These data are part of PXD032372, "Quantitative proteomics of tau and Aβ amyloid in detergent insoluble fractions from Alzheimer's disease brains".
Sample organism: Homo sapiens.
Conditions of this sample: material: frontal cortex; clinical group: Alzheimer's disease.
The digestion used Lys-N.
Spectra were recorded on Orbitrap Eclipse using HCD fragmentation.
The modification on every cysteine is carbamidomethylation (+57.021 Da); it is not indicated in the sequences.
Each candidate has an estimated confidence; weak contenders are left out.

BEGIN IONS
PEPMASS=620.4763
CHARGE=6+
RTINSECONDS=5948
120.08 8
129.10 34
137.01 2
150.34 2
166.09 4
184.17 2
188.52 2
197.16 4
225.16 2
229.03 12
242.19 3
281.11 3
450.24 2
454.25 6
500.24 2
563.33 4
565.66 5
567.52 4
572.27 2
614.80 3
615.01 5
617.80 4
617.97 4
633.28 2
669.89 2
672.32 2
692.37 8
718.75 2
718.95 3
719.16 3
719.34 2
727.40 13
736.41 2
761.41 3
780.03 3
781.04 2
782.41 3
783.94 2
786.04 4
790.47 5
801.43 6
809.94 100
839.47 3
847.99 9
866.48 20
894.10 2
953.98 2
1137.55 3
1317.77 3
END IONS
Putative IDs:
1. KTRPDGNCFYRAFGFSHLEALLDDSKELQRF, probability 60%
Marked peaks:
imm(F) 120.08
y1 166.09
y3 450.24
y7++ 454.25
y4 563.33
y5 692.37
y13++ 782.41
y9 1137.55